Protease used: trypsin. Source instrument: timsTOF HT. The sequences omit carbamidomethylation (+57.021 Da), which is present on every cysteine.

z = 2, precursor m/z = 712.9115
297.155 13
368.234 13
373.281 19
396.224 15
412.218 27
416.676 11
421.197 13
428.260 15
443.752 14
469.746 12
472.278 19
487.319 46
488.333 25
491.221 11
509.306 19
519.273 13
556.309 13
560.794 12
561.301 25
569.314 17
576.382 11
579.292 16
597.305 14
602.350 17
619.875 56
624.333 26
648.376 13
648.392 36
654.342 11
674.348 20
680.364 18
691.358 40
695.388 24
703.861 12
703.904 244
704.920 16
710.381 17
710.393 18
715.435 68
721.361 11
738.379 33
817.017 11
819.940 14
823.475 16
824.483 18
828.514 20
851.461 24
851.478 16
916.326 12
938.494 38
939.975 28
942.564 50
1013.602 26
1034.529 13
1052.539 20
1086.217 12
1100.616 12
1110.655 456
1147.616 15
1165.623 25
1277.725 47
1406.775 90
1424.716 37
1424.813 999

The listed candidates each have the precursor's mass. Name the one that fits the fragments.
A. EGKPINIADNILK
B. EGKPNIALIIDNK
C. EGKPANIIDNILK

Answer: C
A count of matched b and y ions gives 13 for A, 9 for B and 18 for C.

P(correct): 99%
Interpreted peaks: 297.155: b3-H2O, 373.281: y3, 396.224: internal PANI, 412.218: b4, 469.746: b9^2, 487.319: y4, 509.306: internal PANII, 579.292: b6-H2O, 597.305: b6, 602.350: y5, 619.875: y11^2, 624.333: internal PANIID, 648.392: y12^2, 703.904: parent-H2O^2, 710.381: b7, 715.435: y6, 823.475: b8, 828.514: y7, 938.494: b9, 942.564: y8, 1013.602: y9, 1034.529: b10-H2O, 1052.539: b10, 1110.655: y10, 1147.616: b11-H2O, 1165.623: b11, 1424.813: parent